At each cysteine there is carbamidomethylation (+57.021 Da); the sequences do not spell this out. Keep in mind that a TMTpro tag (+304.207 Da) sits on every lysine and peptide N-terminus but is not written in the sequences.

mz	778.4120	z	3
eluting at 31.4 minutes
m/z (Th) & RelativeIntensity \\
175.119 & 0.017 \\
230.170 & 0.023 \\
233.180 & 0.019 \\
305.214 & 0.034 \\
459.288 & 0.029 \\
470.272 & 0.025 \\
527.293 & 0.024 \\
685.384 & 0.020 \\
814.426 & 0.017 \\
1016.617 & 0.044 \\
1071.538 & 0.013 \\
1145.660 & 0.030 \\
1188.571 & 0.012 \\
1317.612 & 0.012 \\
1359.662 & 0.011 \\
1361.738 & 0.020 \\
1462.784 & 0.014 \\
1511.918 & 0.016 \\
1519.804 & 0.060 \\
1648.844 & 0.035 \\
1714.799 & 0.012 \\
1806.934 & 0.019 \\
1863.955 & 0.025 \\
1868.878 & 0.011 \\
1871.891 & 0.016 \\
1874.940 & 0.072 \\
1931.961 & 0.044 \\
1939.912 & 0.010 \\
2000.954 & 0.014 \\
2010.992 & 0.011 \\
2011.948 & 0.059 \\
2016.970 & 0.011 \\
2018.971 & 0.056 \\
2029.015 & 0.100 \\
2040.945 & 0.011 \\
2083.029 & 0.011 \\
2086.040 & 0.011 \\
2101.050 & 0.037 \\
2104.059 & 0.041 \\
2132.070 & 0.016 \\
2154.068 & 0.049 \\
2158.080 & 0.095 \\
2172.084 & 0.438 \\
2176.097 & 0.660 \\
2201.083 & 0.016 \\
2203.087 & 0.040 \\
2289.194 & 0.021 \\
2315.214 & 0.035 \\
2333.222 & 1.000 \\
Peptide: PGPEEGTSEEGKGPPTR [firm, 99%]
Modified residues: only the fixed ones; Molecular formula: C87[13C]14H163N23[15N]4O35; Calculated mass: 2332.2156 Da; Mass error: -0.6 ppm; Backbone bonds with an ion: 11 of 16; Neutral mass: 2332.214 Da; Order not fixed by the main ion series: P3-E4, S8-E9, G11-K12, P14-T16
Annotated peaks: 175.119 is y_1; 305.214 is cleaved tag; 459.288 is b_2; 470.272 is y_4; 527.293 is y_5; 685.384 is b_4; 814.426 is b_5; 1016.617 is y_7; 1071.538 is b_16-NH3++; 1145.660 is y_8; 1188.571 is b_9; 1317.612 is b_10; 1361.738 is y_10; 1462.784 is y_11; 1519.804 is y_12; 1648.844 is y_13; 1806.934 is b_12; 1863.955 is b_13; 1874.940 is y_15; 1931.961 is y_16; 2333.222 is p

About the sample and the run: Sample from Rattus norvegicus. Sample details: material: hippocampus; time: aged (70 weeks old at start); tmt mix: ethanol gavage and water gavage rats; fraction: 13. The protein sample was treated with trypsin for digestion. Instrument of acquisition: Q Exactive HF.